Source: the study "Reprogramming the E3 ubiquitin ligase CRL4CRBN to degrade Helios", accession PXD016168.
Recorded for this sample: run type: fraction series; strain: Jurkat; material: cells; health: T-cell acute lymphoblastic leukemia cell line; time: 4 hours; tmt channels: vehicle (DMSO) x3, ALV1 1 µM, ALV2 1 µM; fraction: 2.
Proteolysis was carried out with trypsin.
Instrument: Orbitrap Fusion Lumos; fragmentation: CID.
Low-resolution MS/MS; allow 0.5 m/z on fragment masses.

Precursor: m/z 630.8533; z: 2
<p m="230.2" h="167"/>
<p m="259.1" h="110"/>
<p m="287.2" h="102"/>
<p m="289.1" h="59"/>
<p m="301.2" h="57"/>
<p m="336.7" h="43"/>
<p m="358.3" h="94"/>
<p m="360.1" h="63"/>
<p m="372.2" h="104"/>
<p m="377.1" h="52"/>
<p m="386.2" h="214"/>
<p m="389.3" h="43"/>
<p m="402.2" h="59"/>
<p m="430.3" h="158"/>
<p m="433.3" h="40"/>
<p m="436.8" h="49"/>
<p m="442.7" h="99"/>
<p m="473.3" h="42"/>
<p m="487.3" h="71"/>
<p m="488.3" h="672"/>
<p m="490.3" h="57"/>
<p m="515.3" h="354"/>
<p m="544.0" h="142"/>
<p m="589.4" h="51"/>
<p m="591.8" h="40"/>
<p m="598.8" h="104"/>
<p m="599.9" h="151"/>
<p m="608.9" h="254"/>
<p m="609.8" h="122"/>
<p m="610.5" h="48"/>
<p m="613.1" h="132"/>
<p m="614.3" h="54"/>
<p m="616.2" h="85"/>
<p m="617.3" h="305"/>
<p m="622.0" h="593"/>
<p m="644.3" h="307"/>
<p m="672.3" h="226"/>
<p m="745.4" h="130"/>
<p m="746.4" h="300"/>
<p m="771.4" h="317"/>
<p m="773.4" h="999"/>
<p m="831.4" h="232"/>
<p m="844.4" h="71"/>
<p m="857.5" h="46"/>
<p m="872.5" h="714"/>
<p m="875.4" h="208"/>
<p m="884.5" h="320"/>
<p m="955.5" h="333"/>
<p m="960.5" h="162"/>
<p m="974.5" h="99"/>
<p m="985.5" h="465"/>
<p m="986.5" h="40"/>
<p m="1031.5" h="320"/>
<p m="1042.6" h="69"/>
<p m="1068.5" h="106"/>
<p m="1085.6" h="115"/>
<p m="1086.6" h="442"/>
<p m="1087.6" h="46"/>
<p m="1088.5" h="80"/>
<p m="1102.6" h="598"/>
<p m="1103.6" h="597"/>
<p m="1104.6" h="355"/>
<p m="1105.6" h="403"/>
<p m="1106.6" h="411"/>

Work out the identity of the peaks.
773.4 is b5 | 872.5 is b6 | 488.3 is y4 | 622.0 is precursor-18^2+ | 985.5 is b7 | 1086.6 is b8 | 515.3 is b3 | 644.3 is b4 | 617.3 is y5 | 746.4 is y6 | 386.2 is b2 | 875.4 is y7 | 745.4 is a5 | 259.1 is a1 or y2-17 | 1068.5 is b8-18 | 372.2 is y3-17 | 287.2 is b1 | 974.5 is y8 | 358.3 is a2 | 487.3 is a3 | 844.4 is a6 | 857.5 is y7-18 | 1087.6 is b8 13C | 389.3 is y3 | 986.5 is b7 13C

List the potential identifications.
[TMT6plex]-GVEEEVLTR
Confidence: very strong

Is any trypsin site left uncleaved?
Zero.

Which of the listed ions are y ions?
y3, y4, y5, y6, y7 and y8.

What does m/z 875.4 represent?
m/z 875.4 is assigned as y7, that is, the last 7 residues (EEEVLTR), charge 1+.